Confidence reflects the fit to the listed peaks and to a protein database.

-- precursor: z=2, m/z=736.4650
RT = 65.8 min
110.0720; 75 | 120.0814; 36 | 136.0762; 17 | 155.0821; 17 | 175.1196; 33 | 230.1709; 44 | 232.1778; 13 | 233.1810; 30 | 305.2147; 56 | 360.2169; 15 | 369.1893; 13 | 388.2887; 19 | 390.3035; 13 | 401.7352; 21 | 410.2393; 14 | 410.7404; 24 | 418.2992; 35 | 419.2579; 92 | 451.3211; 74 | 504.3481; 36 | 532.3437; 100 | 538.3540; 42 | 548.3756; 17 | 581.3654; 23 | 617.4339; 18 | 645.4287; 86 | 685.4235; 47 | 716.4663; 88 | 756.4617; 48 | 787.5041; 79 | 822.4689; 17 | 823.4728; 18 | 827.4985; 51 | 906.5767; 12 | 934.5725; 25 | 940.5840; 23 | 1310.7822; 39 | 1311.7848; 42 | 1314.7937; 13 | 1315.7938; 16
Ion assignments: Imm-F = 120.08, whole tag = 305.21, b1 = 419.26, y1 = 451.32, a2 = 504.35, b2 = 532.34, y2 = 538.35, a3 = 617.43, b3 = 645.43, y3 = 685.42, b4 = 716.47, y4 = 756.46, b5 = 787.50, y5 = 827.50, a6 = 906.58, b6 = 934.57, y6 = 940.58
Proposed peptide: (tmtpro)-NLLAAFSK(tmtpro)
Certainty: firm, 99%
Chemical formula: C56[13C]14H116N12[15N]4O17
Theoretical neutral mass: 1470.9055 Da
Precursor error: +6.7 ppm
Bonds covered: 7 of 7
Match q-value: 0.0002
From protein: Cohesin subunit SA-1 (Stag1, Q9D3E6)
Protein positions: 867-874
Neutral mass: 1470.915 Da
Order not fixed by the main ion series: none

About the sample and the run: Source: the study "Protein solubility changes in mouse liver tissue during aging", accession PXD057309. The sample was sourced from Mus musculus. Sample conditions: run type: fraction series; material: liver; fraction: 22. Digested with trypsin. Measured on Orbitrap Exploris 480 (HCD).